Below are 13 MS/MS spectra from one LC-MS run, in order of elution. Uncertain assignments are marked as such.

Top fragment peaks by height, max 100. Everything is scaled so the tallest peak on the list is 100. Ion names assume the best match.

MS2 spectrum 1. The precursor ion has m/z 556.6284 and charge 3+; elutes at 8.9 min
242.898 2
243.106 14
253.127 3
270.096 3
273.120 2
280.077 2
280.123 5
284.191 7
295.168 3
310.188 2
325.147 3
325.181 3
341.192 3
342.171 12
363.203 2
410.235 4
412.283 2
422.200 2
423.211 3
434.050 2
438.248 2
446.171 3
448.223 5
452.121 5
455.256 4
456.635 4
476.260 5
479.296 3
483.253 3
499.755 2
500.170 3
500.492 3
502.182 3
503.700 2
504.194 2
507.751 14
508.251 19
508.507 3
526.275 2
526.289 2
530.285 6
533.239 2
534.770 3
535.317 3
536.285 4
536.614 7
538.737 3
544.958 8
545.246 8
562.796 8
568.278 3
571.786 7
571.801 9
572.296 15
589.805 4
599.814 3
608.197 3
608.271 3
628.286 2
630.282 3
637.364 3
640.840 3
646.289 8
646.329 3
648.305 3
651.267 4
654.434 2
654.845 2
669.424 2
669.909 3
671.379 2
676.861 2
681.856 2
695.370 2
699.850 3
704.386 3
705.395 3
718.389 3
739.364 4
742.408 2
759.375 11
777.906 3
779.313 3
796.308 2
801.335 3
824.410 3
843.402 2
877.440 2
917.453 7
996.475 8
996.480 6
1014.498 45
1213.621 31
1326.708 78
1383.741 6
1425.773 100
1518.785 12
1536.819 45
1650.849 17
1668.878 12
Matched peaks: 545.246: y4; 646.289: y5 +T; 759.375: y6 +L; 917.453: y8 +GT; 1014.498: y9 +P; 507.751: y9²⁺; 571.801: y10²⁺ +K; 1213.621: y11 +A; 1326.708: y12 +L; 1425.773: y13 +V; 243.106: b2 +(+57.02)-GQ; 342.171: b3 +V; 455.256: b4 +L; 526.289: b5 +A; 628.286: y5-H2O; 843.402: y7-NH3; 422.200: y7-NH3²⁺; 996.480: y9-H2O; 562.796: y10-H2O²⁺; 654.845: y12-H2O²⁺; 704.386: y13-H2O²⁺; 1536.819: y14-NH3; 325.147: b3-NH3; 637.364: b6-NH3; 630.282: internal PGTLTC(+57.02)
ID: (+57.02)-GQVLAKPGTLTC(+57.02)HTK (favoured, 70%)

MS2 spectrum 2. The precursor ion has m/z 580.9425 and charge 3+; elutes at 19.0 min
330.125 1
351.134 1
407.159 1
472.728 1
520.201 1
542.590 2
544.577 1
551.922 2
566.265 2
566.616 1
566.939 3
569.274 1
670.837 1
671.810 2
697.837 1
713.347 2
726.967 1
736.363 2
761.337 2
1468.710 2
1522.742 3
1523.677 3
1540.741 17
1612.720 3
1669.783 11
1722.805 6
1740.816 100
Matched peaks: 670.837: y12²⁺; 1540.741: y14 +AE; 1669.783: y15 +E; 569.274: b10²⁺; 1523.677: b14; 1522.742: y14-H2O; 1740.816: parent; 330.125: internal EAE
ID: AEAEDIKTKLEAEGAK with a calcium ion in place of two protons (+37.947 Da); the site is not settled (uncertain, 40%)

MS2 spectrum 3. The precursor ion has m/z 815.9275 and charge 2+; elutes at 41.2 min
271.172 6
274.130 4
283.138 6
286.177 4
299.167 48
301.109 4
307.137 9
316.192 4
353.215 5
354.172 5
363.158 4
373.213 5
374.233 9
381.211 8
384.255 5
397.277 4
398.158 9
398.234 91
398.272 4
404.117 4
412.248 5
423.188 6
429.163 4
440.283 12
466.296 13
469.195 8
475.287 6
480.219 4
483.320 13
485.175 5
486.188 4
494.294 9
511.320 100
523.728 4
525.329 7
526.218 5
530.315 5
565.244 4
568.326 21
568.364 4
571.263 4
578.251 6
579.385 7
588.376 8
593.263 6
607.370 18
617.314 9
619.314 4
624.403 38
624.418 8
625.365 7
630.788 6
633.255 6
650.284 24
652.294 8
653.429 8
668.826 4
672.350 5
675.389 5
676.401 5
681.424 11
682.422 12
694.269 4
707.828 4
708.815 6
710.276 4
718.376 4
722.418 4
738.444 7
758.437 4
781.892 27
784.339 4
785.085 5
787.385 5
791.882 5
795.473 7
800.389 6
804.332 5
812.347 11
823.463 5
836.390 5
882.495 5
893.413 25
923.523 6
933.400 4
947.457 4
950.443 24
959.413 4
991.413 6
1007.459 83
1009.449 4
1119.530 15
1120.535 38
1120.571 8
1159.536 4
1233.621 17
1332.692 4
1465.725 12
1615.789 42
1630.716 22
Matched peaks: 836.390: y7; 950.443: y8 +N; 1007.459: y9 +G; 1120.535: y10 +L; 1233.621: y11 +I; 617.314: y11²⁺; 398.234: b3 +(+57.02)-NLL; 511.320: b4 +I; 624.403: b5 +L; 681.424: b6 +G; 795.473: b7 +N; 933.400: y8-NH3; 381.211: b3-NH3; 494.294: b4-NH3; 607.370: b5-NH3; 653.429: a6; 397.277: internal LILG
ID: (+57.02)-NLLILGNM(+15.99)QAQSQK (outside chance, 30%)

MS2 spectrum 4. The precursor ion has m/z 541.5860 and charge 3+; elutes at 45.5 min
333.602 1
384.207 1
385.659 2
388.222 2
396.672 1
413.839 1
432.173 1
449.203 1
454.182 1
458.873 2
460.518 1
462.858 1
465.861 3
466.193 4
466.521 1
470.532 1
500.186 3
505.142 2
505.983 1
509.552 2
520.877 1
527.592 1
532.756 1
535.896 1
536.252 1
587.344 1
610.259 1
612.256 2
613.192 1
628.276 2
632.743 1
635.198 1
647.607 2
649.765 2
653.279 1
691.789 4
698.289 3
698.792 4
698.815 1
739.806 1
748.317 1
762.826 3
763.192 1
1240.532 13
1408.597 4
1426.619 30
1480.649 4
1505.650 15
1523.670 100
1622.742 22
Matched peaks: none made
ID: no confident match

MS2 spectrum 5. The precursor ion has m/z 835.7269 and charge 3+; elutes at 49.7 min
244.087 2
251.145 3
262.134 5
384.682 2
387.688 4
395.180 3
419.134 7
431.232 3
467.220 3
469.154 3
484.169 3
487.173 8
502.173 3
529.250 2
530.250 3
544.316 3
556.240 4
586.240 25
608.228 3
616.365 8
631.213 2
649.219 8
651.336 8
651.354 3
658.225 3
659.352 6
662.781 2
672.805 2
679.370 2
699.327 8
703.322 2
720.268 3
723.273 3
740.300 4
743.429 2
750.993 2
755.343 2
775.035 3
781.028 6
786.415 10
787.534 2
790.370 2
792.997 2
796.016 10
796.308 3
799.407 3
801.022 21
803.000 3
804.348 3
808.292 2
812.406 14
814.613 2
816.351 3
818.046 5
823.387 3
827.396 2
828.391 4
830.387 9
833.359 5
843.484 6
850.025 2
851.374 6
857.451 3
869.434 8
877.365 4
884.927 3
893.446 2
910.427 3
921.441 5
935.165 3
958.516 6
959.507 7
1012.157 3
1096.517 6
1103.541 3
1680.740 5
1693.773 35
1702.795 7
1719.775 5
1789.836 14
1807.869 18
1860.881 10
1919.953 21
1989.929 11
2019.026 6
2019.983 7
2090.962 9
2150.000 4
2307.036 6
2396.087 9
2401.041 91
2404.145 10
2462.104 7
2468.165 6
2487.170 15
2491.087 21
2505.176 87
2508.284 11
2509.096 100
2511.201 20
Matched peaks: 431.232: y3 +QQR; 544.316: y4 +I; 786.415: y6 +QN; 857.451: y7 +A; 1693.773: y15; 1919.953: y17 +II; 2019.026: y18 +V; 487.173: b5; 586.240: b6 +V; 699.327: b7 +I; 812.406: b8 +I; 869.434: b9 +G; 1719.775: b17; 1789.836: y16-NH3; 2505.176: parent
ID: DADGQVIIGEVNQDATAQNIQQR, carrying a sodium ion in place of a proton (+21.982 Da) at an undetermined site (uncertain, 40%)

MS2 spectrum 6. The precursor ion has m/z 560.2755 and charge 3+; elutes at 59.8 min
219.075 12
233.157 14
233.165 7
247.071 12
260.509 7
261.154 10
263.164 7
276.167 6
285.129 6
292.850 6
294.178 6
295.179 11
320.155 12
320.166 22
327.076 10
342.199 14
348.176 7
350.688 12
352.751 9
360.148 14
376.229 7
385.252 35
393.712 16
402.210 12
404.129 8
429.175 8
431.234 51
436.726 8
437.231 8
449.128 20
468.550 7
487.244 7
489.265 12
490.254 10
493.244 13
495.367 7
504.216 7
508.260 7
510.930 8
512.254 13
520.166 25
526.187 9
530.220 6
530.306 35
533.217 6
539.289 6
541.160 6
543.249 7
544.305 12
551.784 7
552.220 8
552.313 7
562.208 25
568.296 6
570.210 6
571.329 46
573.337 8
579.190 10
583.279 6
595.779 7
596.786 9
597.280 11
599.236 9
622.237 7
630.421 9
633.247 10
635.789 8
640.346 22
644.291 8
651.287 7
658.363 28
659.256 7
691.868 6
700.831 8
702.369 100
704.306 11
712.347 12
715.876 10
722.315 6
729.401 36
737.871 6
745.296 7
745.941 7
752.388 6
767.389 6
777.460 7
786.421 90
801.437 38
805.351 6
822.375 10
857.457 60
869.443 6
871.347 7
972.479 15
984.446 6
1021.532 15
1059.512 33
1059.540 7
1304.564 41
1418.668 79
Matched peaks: 294.178: y2 +FK; 431.234: y3 +H; 530.306: y4 +V; 658.363: y5 +Q; 729.401: y6 +A; 786.421: y7 +G; 393.712: y7²⁺; 857.457: y8 +A; 972.479: y9 +D; 1059.512: y10 +S; 595.779: y11²⁺ +M; 1418.668: y13 +LD; 261.154: b2 +FL; 489.265: b4 +LD; 822.375: b7 +MSD; 276.167: y2-H2O; 644.291: y12-H2O²⁺; 700.831: y13-H2O²⁺; 233.165: a2; 342.199: internal LLD; 449.128: internal DMSD; 512.254: internal QVHF
ID: FLLDMSDAGAQVHFK (secure, 99%)
Molecular formula: C76H115N19O22S
Error: -8.2 ppm

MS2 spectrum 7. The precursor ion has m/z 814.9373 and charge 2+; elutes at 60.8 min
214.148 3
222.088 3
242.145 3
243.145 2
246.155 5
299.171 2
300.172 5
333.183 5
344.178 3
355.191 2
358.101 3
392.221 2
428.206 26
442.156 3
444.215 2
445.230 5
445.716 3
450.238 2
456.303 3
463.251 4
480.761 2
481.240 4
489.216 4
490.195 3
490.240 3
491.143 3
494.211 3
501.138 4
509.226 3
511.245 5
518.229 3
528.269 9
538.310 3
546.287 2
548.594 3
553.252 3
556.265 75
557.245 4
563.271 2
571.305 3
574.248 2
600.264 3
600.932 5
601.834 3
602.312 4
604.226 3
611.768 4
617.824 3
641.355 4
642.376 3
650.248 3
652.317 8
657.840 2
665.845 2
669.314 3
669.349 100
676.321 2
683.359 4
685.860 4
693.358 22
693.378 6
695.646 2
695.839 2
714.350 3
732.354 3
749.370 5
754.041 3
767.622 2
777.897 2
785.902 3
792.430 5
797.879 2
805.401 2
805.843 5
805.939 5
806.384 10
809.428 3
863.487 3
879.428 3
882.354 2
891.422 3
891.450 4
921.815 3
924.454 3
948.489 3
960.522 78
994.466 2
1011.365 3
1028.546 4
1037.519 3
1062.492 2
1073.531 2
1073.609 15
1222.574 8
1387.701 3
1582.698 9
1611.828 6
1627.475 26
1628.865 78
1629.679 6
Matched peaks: 246.155: y2 +AR; 333.183: y3 +S; 546.287: y5 +NV; 693.358: y6 +F; 792.430: y7 +V; 863.487: y8 +A; 960.522: y9 +P; 480.761: y9²⁺; 1073.609: y10 +L; 665.845: y12²⁺ +EQ; 1387.701: y13 +G; 242.145: b2 +(+57.02)-IA; 299.171: b3 +G; 428.206: b4 +E; 556.265: b5 +Q; 669.349: b6 +L; 685.860: y13-NH3²⁺; 652.317: b6-NH3; 749.370: b7-NH3; 528.269: a5; 641.355: a6; 805.939: parent-H2O²⁺; 1628.865: parent
ID: (+57.02)-IAGEQLPAVFNVSAR (favoured, 75%)

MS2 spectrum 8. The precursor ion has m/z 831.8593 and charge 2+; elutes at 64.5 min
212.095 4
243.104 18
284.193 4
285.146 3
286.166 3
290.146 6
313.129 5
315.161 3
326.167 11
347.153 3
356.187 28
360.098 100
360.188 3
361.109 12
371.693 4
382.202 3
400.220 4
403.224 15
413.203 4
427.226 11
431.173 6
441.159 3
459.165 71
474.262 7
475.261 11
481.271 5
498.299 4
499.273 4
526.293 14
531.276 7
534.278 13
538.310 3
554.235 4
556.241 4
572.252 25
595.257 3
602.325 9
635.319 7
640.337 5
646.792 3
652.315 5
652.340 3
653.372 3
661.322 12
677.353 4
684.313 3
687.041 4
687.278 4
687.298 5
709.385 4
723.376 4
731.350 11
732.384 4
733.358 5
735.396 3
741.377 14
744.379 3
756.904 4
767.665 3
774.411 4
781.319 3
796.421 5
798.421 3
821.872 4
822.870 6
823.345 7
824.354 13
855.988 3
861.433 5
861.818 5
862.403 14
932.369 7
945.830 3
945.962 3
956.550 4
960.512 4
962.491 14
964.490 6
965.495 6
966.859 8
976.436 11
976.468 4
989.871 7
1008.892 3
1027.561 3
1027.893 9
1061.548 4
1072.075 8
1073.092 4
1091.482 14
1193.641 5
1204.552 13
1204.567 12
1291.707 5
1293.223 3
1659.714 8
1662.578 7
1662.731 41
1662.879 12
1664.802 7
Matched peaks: 290.146: y2 +DR; 403.224: y3 +L; 474.262: y4 +A; 602.325: y5 +Q; 731.350: y6 +Q(+0.98); 862.403: y7 +M; 976.436: y8 +N; 1091.482: y9 +D; 1204.567: y10 +I; 652.315: y11²⁺ +V; 360.098: b3 +DDE; 459.165: b4 +V; 572.252: b5 +I; 687.278: b6 +D; 932.369: b8 +NM; 441.159: b4-H2O; 554.235: b5-H2O; 431.173: a4; 822.870: parent-H2O²⁺; 823.345: parent-NH3²⁺
ID: DDEVIDNMQ(+0.98)QALDR (probable, 95%)
Molecular formula: C66H107N19O29S
Error: -9.8 ppm

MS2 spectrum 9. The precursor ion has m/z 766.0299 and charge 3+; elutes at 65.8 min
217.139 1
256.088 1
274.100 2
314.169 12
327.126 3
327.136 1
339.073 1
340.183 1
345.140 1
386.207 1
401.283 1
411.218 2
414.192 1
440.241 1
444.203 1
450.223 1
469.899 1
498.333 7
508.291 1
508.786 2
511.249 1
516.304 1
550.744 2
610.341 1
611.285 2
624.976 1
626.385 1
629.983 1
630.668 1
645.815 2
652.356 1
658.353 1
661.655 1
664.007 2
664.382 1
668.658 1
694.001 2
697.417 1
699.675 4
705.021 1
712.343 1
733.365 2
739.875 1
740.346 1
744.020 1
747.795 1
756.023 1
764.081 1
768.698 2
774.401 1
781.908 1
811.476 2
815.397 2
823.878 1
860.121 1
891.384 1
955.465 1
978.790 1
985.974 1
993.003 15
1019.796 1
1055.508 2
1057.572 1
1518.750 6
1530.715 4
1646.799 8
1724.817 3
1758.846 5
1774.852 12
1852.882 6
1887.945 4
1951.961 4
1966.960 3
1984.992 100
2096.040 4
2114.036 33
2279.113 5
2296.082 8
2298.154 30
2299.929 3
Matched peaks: 401.283: y3 +IIR; 498.333: y4 +P; 626.385: y5 +Q; 811.476: y7 +NA; 733.365: y12²⁺; 1724.817: y14 +C(+57.02)V; 1852.882: y15 +Q; 1951.961: y16 +V; 1055.508: y18²⁺ +SA; 274.100: b3 +ADS; 345.140: b4 +A; 444.203: b5 +V; 256.088: b3-H2O; 327.126: b4-H2O; 2296.082: parent
ID: ADSAVQC(+57.02)VQFLDENAQPIIR plus a sodium ion in place of a proton (+21.982 Da), site not determined (uncertain, 40%)

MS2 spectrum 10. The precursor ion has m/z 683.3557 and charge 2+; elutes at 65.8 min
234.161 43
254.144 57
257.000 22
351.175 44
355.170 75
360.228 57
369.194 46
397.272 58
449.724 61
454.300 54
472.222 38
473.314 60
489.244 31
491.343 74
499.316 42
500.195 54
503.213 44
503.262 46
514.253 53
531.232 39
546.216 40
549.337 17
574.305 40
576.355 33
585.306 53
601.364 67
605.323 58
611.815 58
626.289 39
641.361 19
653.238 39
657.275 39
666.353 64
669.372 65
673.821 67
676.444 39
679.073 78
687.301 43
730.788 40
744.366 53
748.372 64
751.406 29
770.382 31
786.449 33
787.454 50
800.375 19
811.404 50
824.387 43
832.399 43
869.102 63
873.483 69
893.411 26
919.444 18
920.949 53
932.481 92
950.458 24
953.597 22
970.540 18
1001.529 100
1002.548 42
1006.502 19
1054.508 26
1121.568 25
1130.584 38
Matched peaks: 893.411: y9; 1006.502: y10 +L; 360.228: b3 +VLF; 473.314: b4 +L; 601.364: b5 +Q; 786.449: b8 +GGA; 873.483: b9 +S; 1001.529: b10 +Q; 641.361: b6-NH3
ID: VLFLQGGASQQFA (secure, 99%)
Molecular formula: C63H96N16O18
Error: -8.8 ppm

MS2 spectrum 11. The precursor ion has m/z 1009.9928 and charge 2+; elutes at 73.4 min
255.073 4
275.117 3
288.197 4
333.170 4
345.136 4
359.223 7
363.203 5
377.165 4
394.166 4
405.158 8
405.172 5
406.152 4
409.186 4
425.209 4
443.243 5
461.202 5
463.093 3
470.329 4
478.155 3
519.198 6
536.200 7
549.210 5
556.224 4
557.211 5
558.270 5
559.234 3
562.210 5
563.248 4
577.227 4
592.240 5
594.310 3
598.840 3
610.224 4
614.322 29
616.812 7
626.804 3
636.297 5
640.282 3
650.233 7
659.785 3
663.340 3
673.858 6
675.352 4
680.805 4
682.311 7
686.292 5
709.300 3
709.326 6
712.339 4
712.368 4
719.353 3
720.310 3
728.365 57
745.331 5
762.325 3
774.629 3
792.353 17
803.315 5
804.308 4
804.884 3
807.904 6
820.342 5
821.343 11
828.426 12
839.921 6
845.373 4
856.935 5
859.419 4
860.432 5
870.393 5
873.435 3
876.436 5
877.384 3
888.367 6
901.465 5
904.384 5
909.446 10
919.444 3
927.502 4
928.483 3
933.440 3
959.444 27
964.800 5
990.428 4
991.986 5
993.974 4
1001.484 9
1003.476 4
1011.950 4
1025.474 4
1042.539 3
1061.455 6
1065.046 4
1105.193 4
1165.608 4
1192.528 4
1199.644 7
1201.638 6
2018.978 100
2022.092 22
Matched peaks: 288.197: y2 +LR; 614.322: y5 +PND; 728.365: y6 +N; 1199.644: y11; 807.904: y15²⁺; 873.435: y16²⁺ +M; 405.158: b4; 536.200: b5 +M; 650.233: b6 +N; 820.342: b8 +GL; 1192.528: b12; 803.315: b8-NH3; 904.384: b9-NH3; 990.428: b10-H2O; 1061.455: b11-H2O; 377.165: a4; 792.353: a8; 1001.484: parent-NH3²⁺; 2018.978: parent; 425.209: internal VNPN
ID: AMAMMNGLTSAIVNPNDLR (uncertain, 60%)

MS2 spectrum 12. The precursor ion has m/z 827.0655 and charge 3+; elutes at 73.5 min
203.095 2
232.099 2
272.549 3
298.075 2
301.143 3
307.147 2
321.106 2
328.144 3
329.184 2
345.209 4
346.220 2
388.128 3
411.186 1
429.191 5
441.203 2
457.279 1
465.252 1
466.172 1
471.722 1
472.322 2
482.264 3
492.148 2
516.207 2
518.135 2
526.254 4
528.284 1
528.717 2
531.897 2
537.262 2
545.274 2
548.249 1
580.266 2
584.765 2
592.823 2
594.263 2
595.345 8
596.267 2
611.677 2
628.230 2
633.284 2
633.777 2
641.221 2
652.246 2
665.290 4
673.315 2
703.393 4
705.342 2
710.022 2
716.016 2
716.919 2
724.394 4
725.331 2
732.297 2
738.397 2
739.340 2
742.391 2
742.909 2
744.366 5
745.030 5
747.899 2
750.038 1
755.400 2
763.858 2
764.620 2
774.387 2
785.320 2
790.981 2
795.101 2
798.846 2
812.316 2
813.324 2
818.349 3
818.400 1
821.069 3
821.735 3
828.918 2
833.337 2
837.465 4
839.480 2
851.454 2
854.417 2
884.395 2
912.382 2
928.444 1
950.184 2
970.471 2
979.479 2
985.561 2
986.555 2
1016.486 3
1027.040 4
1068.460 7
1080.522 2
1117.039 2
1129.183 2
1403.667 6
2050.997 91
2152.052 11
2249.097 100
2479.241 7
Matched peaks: 345.209: y3 +PTK; 482.264: y4 +H; 595.345: y5 +L; 724.394: y6 +E; 837.465: y7 +L; 774.387: y13²⁺; 2050.997: y18; 2152.052: y19 +T; 2249.097: y20 +P; 328.144: b3 +TEP; 429.191: b4 +T; 526.254: b5 +P; 465.252: y4-NH3; 411.186: b4-H2O; 821.069: parent-H2O³⁺; 466.172: internal FSAC(+57.02)
ID: TEPTPTFSAC(+57.02)FGQAFLELHPTK (probable, 85%)
Molecular formula: C113H167N27O34S
Error: -5.8 ppm

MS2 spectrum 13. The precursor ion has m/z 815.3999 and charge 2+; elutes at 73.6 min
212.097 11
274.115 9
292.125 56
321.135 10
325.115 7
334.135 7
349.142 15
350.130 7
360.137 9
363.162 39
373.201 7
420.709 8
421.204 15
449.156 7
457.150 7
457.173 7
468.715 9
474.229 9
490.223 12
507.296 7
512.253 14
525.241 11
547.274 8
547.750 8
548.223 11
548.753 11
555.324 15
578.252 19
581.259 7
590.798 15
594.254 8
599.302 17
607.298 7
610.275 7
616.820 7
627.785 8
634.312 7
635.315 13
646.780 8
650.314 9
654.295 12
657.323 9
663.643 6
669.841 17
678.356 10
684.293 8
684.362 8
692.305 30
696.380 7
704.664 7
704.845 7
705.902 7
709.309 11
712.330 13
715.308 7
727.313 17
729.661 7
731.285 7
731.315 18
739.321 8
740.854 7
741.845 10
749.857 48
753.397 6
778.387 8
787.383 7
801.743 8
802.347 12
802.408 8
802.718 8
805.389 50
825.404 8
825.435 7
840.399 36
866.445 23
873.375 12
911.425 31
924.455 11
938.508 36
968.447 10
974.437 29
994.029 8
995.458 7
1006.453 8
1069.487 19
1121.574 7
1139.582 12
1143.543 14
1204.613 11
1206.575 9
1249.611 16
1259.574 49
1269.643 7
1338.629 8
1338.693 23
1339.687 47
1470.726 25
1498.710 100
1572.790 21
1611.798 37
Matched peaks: 578.252: y6; 692.305: y7 +N; 805.389: y8 +I; 712.330: b7; 825.435: b8 +L; 938.508: b9 +I; 1139.582: b11 +NS; 634.312: b13²⁺ +GA; 1338.693: b14 +A; 669.841: b14²⁺; 1498.710: b15 +C(+57.02); 749.857: b15²⁺; 787.383: y8-H2O; 678.356: y13-NH3²⁺; 1121.574: b11-H2O; 1249.611: b13-H2O; 740.854: b15-H2O²⁺
ID: EAGGFLHLINSGAAC(+57.02)L (secure, 99%)
Molecular formula: C71H112N20O22S
Error: -7.9 ppm

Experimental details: Protease used: trypsin.